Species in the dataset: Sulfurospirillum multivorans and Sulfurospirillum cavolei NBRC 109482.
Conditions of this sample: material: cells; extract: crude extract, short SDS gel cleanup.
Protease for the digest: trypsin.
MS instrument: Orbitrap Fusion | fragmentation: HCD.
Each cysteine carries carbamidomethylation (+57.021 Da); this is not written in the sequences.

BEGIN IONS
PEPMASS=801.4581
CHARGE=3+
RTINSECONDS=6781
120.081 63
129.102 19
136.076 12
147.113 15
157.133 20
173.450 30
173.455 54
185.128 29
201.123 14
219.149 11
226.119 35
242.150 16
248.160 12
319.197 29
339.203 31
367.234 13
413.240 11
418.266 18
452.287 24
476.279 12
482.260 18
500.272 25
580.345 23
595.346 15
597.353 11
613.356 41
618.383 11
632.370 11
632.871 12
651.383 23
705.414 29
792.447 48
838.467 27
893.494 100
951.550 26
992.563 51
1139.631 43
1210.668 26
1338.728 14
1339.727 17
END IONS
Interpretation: LALDSLPQIIQAFVTSSSLVATK [0.99]
PTMs: none | Formula: C109H184N26O34 | Theoretical neutral mass: 2401.3468 Da | Mass error: +2.3 ppm | Share of listed intensity explained: 84% | Bonds covered: 18 of 22 | From protein: Glutamate synthase [NADPH] large chain (gltB, A0AA86DZ09) | Species: Sulfurospirillum multivorans | Order taken from the database: L1-A2, L3-D4, P7-Q8, S18-L19
Ion assignments:
147.113 y1
248.160 y2
319.197 y3
418.266 y4
618.383 y6
705.414 y7
792.447 y8
893.494 y9
992.563 y10
1139.631 y11
1210.668 y12
1338.728 y13
185.128 b2
413.240 b4
500.272 b5
613.356 b6
838.467 b8
951.550 b9
129.102 y1-H2O
201.123 y4-NH3^2+
482.260 b5-H2O
595.346 b6-H2O
157.133 a2
226.119 internal PQ
242.150 internal QI
339.203 internal LPQ
452.287 internal LPQI
580.345 internal PQIIQ
651.383 internal PQIIQA
120.081 imm F
1339.727 y13 M+1